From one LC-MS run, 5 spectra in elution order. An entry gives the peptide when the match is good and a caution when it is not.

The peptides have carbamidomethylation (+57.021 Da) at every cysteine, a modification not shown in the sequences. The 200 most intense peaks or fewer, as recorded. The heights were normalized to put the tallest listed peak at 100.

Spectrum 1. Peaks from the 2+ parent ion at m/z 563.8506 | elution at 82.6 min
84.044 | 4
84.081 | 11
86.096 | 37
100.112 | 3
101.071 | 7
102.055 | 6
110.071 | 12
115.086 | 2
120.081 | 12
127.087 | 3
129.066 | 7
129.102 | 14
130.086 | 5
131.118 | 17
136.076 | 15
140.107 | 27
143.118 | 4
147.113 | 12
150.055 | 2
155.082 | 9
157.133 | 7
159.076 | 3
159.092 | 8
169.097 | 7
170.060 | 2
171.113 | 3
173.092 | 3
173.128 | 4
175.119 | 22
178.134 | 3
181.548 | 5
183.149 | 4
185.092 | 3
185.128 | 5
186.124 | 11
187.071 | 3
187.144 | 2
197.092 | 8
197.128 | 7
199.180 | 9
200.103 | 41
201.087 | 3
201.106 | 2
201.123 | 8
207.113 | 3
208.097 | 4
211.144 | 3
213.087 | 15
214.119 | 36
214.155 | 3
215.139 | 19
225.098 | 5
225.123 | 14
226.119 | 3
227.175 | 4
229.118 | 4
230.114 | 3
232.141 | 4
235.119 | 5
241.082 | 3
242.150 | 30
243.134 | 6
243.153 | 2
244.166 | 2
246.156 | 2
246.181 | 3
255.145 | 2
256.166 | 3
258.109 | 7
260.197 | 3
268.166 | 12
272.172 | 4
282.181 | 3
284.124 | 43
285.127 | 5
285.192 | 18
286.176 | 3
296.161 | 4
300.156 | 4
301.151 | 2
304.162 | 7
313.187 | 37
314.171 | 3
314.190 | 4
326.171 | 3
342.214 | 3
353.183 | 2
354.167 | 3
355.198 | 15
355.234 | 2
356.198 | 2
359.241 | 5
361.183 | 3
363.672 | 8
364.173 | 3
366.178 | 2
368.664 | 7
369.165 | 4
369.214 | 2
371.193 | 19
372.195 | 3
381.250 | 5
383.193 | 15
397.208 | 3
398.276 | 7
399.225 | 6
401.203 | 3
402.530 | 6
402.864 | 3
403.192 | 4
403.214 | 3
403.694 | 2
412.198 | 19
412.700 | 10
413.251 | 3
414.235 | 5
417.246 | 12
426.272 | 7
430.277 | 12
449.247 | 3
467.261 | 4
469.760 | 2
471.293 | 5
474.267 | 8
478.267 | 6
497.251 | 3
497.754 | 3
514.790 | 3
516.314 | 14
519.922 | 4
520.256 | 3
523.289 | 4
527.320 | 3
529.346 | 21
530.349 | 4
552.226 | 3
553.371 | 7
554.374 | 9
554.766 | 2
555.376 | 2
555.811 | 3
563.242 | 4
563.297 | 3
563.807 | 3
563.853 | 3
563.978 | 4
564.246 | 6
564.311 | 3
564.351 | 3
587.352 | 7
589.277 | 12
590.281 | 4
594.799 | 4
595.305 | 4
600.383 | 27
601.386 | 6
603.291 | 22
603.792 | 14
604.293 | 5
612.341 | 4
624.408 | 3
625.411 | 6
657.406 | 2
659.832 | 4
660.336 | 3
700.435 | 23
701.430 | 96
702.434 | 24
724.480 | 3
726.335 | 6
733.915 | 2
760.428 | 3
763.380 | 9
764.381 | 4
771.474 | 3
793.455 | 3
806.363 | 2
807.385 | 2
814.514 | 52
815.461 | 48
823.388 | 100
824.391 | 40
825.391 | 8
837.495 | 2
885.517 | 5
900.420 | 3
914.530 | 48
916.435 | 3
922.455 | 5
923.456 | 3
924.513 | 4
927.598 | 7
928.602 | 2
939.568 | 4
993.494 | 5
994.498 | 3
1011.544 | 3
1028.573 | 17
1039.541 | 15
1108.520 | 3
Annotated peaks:
* 86.096 = immonium L/I
* 101.071 = a2
* 129.066 = b2
* 175.119 = y1
* 200.103 = b3
* 201.106 = b3 isotope
* 242.150 = internal AVA
* 243.153 = internal AVA isotope
* 256.166 = internal AAL
* 268.166 = internal ITA-H2O
* 285.192 = a4
* 286.176 = internal ITA
* 313.187 = b4
* 314.190 = b4 isotope
* 342.214 = y2-NH3
* 355.234 = internal VAK[Propionyl]
* 359.241 = y2
* 398.276 = a5
* 413.251 = y3-NH3
* 426.272 = b5
* 430.277 = y3
* 527.320 = b6
* 529.346 = y4
* 530.349 = y4 isotope
* 563.853 = parent^2
* 600.383 = y5
* 601.386 = y5 isotope
* 701.430 = y6
* 702.434 = y6 isotope
* 814.514 = y7
* 927.598 = y8
* 928.602 = y8 isotope
Leading candidate: GAALITAVAK[Propionyl]R - 0.90
Monoisotopic mass: 1125.6870 Da
Precursor error: -0.3 ppm
Matched intensity: 29%
Cleavages seen: 9 of 10

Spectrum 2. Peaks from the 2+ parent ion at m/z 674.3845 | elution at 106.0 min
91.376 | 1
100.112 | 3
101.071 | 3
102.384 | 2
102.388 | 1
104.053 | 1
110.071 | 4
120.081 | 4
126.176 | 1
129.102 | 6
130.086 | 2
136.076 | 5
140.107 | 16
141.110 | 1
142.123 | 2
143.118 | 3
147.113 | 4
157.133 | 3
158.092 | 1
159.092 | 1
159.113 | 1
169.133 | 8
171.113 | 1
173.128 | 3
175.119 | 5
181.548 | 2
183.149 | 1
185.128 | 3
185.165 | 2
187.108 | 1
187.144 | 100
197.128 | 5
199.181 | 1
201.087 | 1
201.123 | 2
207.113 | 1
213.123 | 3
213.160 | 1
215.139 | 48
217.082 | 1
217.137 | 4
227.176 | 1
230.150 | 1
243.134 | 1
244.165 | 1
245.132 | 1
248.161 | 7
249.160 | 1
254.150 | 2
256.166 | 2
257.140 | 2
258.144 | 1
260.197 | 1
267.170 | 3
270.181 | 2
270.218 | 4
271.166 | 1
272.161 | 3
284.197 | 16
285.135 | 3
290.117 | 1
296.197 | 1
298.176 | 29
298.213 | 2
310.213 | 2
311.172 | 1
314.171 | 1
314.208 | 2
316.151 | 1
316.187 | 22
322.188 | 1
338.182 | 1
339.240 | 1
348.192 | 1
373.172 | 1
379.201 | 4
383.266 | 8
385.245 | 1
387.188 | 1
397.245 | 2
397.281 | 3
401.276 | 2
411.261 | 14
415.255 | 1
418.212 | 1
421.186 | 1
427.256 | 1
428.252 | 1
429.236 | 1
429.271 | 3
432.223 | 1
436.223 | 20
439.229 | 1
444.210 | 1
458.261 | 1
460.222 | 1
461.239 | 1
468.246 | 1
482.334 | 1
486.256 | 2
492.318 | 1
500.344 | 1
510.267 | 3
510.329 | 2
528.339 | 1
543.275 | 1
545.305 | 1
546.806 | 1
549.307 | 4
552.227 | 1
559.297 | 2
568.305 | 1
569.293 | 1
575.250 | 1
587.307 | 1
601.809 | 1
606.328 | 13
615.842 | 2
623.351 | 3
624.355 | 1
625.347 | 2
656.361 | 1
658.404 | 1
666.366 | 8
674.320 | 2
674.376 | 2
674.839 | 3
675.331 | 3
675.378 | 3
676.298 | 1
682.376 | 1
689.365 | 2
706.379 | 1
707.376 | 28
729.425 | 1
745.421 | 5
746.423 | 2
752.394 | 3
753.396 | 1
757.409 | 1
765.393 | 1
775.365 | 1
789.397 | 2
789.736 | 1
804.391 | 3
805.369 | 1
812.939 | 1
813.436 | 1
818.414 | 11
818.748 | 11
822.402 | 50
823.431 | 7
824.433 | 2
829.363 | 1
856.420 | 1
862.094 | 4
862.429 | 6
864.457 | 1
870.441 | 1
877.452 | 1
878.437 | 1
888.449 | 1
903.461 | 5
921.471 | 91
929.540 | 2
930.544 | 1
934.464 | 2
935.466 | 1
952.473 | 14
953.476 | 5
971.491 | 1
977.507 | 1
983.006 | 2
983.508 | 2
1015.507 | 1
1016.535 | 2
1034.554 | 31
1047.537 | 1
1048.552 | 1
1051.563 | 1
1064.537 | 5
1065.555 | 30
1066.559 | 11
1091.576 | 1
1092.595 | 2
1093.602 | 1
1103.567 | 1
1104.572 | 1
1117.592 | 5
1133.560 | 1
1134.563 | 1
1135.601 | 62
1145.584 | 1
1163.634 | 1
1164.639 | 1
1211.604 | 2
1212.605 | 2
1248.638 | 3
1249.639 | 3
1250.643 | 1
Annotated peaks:
* 101.071 = immonium Q
* 136.076 = immonium Y
* 157.133 = a2
* 158.092 = y1-NH3
* 175.119 = y1
* 185.128 = b2
* 256.166 = b3
* 432.223 = y3
* 545.305 = y4
* 546.806 = y8^2
* 745.421 = y6
* 746.423 = y6 isotope
* 929.540 = y7
* 930.544 = y7 isotope
* 1092.595 = y8
* 1093.602 = y8 isotope
* 1163.634 = y9
* 1164.639 = y9 isotope
Leading candidate: IAAYK[Propionyl]SILQER - 0.35

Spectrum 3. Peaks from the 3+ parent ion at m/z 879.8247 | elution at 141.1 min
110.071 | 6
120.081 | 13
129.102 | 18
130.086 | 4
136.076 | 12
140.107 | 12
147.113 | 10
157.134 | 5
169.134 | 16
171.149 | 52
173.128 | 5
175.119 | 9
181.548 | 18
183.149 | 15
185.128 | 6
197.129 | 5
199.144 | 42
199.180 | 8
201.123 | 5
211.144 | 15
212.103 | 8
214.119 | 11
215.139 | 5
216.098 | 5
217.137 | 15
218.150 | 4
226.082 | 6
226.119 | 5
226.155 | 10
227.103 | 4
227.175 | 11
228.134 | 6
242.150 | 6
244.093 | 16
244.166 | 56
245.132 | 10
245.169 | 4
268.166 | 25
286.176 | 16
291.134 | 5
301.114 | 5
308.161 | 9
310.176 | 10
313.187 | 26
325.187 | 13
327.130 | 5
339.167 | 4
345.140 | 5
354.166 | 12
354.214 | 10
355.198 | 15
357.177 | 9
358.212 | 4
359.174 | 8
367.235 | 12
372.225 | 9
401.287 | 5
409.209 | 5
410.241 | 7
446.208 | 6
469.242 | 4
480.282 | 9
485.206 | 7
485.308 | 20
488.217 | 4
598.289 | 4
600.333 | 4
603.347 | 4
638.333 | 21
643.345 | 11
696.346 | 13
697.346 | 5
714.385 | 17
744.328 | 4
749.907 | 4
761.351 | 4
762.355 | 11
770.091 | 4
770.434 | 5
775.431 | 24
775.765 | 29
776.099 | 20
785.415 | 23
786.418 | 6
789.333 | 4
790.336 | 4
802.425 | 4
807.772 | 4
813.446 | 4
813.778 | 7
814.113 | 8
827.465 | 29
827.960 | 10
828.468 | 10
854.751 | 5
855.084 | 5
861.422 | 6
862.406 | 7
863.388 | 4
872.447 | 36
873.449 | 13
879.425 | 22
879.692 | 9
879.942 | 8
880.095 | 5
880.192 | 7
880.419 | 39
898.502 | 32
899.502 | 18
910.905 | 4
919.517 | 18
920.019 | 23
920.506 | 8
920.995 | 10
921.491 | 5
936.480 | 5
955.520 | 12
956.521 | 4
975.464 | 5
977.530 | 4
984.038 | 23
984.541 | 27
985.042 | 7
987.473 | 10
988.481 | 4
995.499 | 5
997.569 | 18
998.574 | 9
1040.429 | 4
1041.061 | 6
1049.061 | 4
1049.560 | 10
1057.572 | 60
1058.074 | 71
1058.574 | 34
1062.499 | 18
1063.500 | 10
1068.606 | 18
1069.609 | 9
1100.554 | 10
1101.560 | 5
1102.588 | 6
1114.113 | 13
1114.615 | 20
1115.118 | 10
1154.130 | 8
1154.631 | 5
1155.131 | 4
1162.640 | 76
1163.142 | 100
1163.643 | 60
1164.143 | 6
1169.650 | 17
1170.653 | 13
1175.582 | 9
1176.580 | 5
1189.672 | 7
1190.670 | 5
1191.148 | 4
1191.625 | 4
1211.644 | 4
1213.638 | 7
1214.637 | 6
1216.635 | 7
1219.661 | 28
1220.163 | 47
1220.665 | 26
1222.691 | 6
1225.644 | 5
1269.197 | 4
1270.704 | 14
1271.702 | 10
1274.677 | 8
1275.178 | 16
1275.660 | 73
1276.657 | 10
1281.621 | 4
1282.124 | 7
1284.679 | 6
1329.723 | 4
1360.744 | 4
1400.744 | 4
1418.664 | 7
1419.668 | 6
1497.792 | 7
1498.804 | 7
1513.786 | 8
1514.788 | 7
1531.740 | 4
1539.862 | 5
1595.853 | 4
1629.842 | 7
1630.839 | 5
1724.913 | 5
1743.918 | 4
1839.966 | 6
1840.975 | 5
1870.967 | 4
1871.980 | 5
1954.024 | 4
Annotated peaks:
* 120.081 = immonium F
* 129.102 = y1-H2O
* 130.086 = y1-NH3
* 136.076 = immonium Y
* 147.113 = y1
* 157.134 = a1
* 310.176 = y2
* 367.235 = b3-NH3
* 480.282 = y4
* 643.345 = y5
* 714.385 = y6
* 813.446 = y7
* 997.569 = y9
* 998.574 = y9 isotope
* 1068.606 = y10
* 1069.609 = y10 isotope
Leading candidate: K[Propionyl]AKEAPFVPVGIAGFAAIVAYGLYK picked at isotope +1 - 0.40

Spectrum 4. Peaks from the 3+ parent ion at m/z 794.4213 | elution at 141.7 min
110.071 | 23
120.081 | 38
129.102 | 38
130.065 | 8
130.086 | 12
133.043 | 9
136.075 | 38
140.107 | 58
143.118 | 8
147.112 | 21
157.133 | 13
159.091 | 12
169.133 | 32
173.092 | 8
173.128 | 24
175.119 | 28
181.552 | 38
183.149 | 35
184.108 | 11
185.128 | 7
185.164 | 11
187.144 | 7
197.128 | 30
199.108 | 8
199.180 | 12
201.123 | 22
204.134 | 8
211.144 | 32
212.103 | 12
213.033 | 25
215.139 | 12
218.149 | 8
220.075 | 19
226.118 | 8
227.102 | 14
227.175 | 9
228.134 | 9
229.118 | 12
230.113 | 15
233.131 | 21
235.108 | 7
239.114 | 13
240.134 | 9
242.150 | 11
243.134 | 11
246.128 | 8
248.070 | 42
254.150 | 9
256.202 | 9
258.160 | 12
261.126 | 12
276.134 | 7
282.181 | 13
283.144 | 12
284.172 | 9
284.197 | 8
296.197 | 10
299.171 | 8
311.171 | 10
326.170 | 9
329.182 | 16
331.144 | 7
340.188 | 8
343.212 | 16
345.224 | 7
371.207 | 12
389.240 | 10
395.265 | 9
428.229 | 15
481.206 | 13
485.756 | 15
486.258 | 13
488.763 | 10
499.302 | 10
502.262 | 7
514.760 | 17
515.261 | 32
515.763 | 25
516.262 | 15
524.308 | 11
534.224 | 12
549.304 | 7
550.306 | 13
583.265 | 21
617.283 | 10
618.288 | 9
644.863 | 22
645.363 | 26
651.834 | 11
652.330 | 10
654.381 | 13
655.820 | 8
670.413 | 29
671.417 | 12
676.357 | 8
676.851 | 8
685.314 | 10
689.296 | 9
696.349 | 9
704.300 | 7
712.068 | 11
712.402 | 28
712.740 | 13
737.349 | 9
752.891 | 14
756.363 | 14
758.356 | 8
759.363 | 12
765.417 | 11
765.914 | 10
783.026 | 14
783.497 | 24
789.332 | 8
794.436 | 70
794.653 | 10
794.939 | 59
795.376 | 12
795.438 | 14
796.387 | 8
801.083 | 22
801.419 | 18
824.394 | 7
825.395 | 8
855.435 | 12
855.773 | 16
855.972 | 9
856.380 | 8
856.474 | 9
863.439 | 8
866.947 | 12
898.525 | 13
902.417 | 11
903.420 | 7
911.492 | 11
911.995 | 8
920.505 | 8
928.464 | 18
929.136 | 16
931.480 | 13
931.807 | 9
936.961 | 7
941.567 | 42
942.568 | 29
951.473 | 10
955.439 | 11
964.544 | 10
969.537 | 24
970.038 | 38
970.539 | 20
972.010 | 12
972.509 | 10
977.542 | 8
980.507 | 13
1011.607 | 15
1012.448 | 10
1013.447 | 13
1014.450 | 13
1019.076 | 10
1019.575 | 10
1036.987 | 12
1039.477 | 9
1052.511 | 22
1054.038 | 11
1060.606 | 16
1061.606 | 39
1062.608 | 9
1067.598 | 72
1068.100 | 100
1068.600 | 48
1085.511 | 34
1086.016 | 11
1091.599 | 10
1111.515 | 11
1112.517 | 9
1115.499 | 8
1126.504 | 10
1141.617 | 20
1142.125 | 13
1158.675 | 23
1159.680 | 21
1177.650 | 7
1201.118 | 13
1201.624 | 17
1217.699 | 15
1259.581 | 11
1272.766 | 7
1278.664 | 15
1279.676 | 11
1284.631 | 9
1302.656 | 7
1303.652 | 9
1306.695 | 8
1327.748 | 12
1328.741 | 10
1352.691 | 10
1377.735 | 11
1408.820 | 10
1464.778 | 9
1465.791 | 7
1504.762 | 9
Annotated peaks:
* 110.071 = immonium H
* 120.081 = immonium F
* 129.102 = y1-H2O
* 130.086 = y1-NH3
* 133.043 = immonium C(cam)
* 147.112 = y1
* 220.075 = a2
* 248.070 = b2
* 296.197 = internal PVV
* 326.170 = internal DLP
* 389.240 = y3
* 395.265 = internal LPK[Propionyl]
* 524.308 = internal PK[Propionyl]LE
* 670.413 = y5
* 671.417 = y5 isotope
* 712.068 = y18^3
* 712.402 = y18^3 isotope
* 712.740 = y18^3 2nd isotope
* 758.356 = b7
* 783.497 = y6
* 855.972 = y14^2
* 856.474 = y14^2 isotope
* 898.525 = y7
* 911.492 = y15-NH3^2
* 911.995 = y15-NH3^2 isotope
* 969.537 = y16^2
* 970.038 = y16^2 isotope
* 970.539 = y16^2 2nd isotope
* 1011.607 = y8
* 1019.076 = y17^2
* 1019.575 = y17^2 isotope
* 1067.598 = y18^2
* 1068.100 = y18^2 isotope
* 1068.600 = y18^2 2nd isotope
* 1158.675 = y9
* 1159.680 = y9 isotope
* 1408.820 = y11
Leading candidate: SCPVVQSSQHLFLDLPK[Propionyl]LEK - 0.90
Monoisotopic mass: 2380.2461 Da
Precursor error: -1.7 ppm
Matched intensity: 26%
Cleavages seen: 13 of 19

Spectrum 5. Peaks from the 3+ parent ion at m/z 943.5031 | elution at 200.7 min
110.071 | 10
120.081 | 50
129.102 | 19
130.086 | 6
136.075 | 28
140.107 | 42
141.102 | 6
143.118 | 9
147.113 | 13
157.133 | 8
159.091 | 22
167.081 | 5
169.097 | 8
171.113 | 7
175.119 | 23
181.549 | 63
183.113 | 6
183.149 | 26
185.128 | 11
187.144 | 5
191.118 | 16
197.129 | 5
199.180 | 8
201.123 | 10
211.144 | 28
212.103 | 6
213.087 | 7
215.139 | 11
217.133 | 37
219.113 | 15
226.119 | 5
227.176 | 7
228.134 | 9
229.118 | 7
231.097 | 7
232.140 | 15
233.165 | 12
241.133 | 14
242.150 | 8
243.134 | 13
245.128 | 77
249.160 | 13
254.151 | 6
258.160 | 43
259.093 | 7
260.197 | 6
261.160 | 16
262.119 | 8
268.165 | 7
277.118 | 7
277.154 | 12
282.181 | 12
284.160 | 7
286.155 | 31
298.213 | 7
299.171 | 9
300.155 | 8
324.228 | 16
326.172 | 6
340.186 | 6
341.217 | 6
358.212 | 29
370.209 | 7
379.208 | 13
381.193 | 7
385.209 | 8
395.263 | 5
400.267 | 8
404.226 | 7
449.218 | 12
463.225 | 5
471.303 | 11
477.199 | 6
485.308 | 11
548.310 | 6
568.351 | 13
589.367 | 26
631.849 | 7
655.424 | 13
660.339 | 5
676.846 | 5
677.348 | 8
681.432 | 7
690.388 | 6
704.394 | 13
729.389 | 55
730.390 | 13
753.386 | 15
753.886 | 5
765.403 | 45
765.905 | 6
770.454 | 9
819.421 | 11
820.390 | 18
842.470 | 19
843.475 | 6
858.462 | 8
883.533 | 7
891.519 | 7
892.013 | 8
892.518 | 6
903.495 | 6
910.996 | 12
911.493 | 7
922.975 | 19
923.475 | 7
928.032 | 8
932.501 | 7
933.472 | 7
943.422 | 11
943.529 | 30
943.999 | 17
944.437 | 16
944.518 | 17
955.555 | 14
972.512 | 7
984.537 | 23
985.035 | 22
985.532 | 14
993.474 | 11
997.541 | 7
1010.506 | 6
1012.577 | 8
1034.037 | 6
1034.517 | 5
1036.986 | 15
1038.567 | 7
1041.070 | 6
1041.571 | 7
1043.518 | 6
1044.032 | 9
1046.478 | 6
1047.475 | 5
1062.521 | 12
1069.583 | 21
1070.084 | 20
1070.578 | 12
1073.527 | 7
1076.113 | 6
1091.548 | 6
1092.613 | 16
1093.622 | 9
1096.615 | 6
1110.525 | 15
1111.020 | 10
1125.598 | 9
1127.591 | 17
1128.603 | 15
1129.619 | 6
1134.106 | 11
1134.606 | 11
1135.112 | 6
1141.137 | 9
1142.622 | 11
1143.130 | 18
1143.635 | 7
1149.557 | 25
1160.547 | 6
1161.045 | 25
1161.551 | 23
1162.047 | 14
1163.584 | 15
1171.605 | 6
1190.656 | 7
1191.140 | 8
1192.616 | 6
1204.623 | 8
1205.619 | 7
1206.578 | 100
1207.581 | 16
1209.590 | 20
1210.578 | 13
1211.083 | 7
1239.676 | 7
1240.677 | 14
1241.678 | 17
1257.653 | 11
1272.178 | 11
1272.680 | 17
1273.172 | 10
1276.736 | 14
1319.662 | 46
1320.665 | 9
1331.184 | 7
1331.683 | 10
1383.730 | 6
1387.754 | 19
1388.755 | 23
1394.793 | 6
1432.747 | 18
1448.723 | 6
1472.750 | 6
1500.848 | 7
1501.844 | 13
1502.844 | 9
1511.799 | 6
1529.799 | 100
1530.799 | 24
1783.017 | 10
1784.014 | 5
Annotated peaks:
* 110.071 = immonium H
* 120.081 = immonium F
* 136.075 = immonium Y
* 159.091 = immonium W
* 175.119 = y1
* 258.160 = a2
* 286.155 = b2
* 300.155 = internal LEG
* 324.228 = internal LLP
* 326.172 = internal PVE
* 404.226 = y3
* 449.218 = b3
* 729.389 = y6
* 730.390 = y6 isotope
* 842.470 = y7
* 843.475 = y7 isotope
* 910.996 = y16^2
* 911.493 = y16^2 isotope
* 955.555 = y8
* 984.537 = y17^2
* 985.035 = y17^2 isotope
* 985.532 = y17^2 2nd isotope
* 1041.070 = y18^2
* 1041.571 = y18^2 isotope
* 1069.583 = y19^2
* 1070.084 = y19^2 isotope
* 1070.578 = y19^2 2nd isotope
* 1091.548 = b9-H2O
* 1092.613 = y9
* 1093.622 = y9 isotope
* 1125.598 = y20-NH3^2
* 1134.106 = y20^2
* 1134.606 = y20^2 isotope
* 1135.112 = y20^2 2nd isotope
* 1190.656 = y21^2
* 1204.623 = b21-NH3^2
* 1272.178 = y22^2
* 1272.680 = y22^2 isotope
* 1273.172 = y22^2 2nd isotope
* 1276.736 = y10
Leading candidate: WVYLEGIFTGSADIK[Propionyl]HLLPVETQR - 0.90
Monoisotopic mass: 2827.4909 Da
Precursor error: -1.2 ppm
Matched intensity: 23%
Cleavages seen: 14 of 23

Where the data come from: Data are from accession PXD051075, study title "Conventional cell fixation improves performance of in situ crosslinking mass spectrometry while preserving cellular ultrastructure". The study covers Escherichia coli and Homo sapiens. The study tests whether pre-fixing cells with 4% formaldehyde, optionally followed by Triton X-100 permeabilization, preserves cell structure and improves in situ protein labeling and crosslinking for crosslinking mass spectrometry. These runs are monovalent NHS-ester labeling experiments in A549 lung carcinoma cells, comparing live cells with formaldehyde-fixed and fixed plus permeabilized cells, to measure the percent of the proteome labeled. Recorded for this sample: strain: A549; material: cells; treatment: 4% formaldehyde fixation; dose: 1 mM labeling reagent; time: 30 min labeling; medium: Ham's F-12K with 10% FBS. Digest: trypsin. Spectra from Orbitrap Eclipse, fragmentation method HCD.